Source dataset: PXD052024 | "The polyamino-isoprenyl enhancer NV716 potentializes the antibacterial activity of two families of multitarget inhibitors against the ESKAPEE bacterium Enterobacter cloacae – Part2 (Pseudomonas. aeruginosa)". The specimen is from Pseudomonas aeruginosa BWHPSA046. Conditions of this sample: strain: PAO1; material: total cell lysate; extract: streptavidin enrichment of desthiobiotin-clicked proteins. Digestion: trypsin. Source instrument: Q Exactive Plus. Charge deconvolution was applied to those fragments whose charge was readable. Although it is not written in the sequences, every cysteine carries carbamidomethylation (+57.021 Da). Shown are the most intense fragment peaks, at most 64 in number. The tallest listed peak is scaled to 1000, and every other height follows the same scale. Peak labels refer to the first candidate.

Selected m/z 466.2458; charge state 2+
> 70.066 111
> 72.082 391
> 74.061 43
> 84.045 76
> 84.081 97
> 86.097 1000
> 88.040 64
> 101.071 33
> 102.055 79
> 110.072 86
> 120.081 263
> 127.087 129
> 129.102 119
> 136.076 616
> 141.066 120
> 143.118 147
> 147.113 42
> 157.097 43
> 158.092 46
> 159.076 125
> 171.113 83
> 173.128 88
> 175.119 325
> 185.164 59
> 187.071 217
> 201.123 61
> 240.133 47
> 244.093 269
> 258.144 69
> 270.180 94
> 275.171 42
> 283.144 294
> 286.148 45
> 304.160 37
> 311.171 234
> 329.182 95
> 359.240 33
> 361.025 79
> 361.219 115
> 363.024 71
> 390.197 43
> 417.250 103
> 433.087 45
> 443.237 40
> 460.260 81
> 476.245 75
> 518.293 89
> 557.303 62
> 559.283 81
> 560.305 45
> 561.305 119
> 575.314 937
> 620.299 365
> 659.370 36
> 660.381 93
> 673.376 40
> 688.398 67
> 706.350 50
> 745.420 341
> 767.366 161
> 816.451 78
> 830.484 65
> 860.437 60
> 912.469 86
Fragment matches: 175.119 y1, 304.160 y2, 417.250 y3, 518.293 y4, 575.314 y5, 688.398 y6, 745.420 y7, 187.071 b2, 244.093 b3, 158.092 y1-NH3, 286.148 y2-H2O, 557.303 y5-H2O, 159.076 a2, 143.118 int. GL-CO, 171.113 int. GL, 329.182 int. GLGT, 74.061 immonium T, 84.045 immonium E-H2O, 86.097 immonium L/I, 88.040 immonium D, 102.055 immonium E
Top hit: ADGLGTLER, 0.99
Modified residues: none
Formula: C38H66N12O15
Calculated mass: 930.4771 Da
Intensity explained: 46%
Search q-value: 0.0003
From protein: Acyl-CoA dehydrogenase (CAZ10_21590, A0A069PY85)
Neutral mass: 930.477 Da